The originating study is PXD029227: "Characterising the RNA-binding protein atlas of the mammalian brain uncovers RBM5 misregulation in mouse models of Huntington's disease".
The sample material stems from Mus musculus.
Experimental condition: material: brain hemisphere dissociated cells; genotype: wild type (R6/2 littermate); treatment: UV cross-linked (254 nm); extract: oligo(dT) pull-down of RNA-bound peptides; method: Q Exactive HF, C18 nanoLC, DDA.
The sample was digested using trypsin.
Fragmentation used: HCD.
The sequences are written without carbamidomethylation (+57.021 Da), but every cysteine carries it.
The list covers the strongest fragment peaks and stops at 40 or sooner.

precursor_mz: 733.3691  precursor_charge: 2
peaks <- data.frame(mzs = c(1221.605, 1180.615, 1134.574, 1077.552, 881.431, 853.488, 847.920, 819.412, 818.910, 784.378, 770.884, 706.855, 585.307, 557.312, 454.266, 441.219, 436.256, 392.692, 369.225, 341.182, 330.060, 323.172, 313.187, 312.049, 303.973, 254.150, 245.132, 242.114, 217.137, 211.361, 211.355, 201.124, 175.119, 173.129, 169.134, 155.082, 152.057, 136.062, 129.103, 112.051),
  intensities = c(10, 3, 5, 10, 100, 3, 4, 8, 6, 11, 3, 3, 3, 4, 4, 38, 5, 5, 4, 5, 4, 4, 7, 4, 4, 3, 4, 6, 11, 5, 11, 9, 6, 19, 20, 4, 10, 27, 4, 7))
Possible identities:
- LMSGPVPPSACPPR, almost certain
Mods: only the fixed ones; Calculated monoisotopic mass: 1464.7217 Da; Intensity explained: 57%; Bond coverage: 7 of 13
What each peak is: 175.119: y1, 369.225: y3, 784.378: y7, 392.692: y7(2+), 881.431: y8, 441.219: y8(2+), 1077.552: y10, 1134.574: y11, 1221.605: y12, 245.132: b2, 585.307: b6, 217.137: a2, 557.312: a6, 155.082: internal GP, 242.114: internal SGP, 254.150: internal GPV, 341.182: internal SGPV